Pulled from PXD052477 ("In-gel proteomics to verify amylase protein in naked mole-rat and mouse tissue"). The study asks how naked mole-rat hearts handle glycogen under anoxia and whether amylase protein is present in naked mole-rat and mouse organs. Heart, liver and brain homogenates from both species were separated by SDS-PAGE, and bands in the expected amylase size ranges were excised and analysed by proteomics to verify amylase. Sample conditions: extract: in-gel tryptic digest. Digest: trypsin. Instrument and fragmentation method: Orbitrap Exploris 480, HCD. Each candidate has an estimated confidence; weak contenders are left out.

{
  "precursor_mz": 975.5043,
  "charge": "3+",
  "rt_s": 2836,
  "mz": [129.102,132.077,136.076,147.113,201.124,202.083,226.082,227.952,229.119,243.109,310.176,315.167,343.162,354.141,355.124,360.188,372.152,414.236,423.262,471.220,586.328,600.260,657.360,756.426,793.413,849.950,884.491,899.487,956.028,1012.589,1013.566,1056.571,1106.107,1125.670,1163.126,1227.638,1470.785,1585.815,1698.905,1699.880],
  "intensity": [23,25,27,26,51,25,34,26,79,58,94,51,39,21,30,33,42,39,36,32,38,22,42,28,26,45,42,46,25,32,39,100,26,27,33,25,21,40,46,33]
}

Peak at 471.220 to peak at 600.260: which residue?
Taking the difference yields 129.040, in agreement with glutamate (E), residue mass 129.043.

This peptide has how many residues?
Number of residues: 25.

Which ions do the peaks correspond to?
mz,ion
129.102,y1-18
136.076,Imm-Y
147.113,y1
201.124,a2
202.083,internal-SN
229.119,b2
243.109,internal-NQ
310.176,y2
315.167,a3
343.162,b3
354.141,internal-ENQ-18
372.152,internal-ENQ
414.236,internal-VSNL
423.262,y3
471.220,b4
586.328,y4
600.260,b5
657.360,y5
756.426,y6
793.413,y13^2
849.950,y14^2
884.491,y7
899.487,y15^2
956.028,y16^2
1012.589,y8
1056.571,y18^2
1106.107,y19^2
1125.670,y9
1163.126,y20^2
1227.638,y21^2
1470.785,y12
1585.815,y13
1698.905,y14

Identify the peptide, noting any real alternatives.
1. VENQENVSNLVIDDTELKQVAYIYK, probability 99%